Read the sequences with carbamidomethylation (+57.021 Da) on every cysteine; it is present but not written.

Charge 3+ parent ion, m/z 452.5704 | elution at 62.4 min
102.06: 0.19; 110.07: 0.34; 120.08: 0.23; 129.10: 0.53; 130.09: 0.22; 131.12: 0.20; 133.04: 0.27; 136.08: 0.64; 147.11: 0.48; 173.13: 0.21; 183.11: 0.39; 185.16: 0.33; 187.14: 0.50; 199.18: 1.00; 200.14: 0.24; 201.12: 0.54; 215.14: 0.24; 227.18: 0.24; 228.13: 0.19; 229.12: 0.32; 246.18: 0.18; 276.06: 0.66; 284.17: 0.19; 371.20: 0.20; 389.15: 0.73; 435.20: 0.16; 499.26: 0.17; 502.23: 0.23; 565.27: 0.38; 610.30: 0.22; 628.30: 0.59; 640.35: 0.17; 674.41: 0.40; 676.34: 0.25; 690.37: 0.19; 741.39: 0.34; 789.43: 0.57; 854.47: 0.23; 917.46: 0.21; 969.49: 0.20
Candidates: {"IICDLIEQSHK": "99%"}
Elemental formula: C58H98N16O19S
Bond coverage: 9 of 10
Order not fixed by the main ion series: none
Ion assignments:
102.06: 0.19 (Imm-E); 110.07: 0.34 (Imm-H); 120.08: 0.23 (unknown); 129.10: 0.53 (y1-H2O); 130.09: 0.22 (y1-NH3); 131.12: 0.20 (unknown); 133.04: 0.27 (Imm-C(cam)); 136.08: 0.64 (unknown); 147.11: 0.48 (y1); 173.13: 0.21 (unknown); 183.11: 0.39 (unknown); 185.16: 0.33 (unknown); 187.14: 0.50 (unknown); 199.18: 1.00 (a2); 200.14: 0.24 (unknown); 201.12: 0.54 (unknown); 215.14: 0.24 (unknown); 227.18: 0.24 (b2); 228.13: 0.19 (unknown); 229.12: 0.32 (unknown); 246.18: 0.18 (unknown); 276.06: 0.66 (unknown); 284.17: 0.19 (y2); 371.20: 0.20 (y3); 389.15: 0.73 (int ICD); 435.20: 0.16 (unknown); 499.26: 0.17 (y4); 502.23: 0.23 (b4); 565.27: 0.38 (y9^2+); 610.30: 0.22 (y5-H2O); 628.30: 0.59 (y5); 640.35: 0.17 (unknown); 674.41: 0.40 (unknown); 676.34: 0.25 (unknown); 690.37: 0.19 (unknown); 741.39: 0.34 (y6); 789.43: 0.57 (unknown); 854.47: 0.23 (y7); 917.46: 0.21 (unknown); 969.49: 0.20 (y8)

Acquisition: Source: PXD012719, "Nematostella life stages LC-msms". Taxonomy: Nematostella vectensis. Proteins were subjected to digestion with trypsin. Acquisition details: instrument Q Exactive, fragmentation HCD.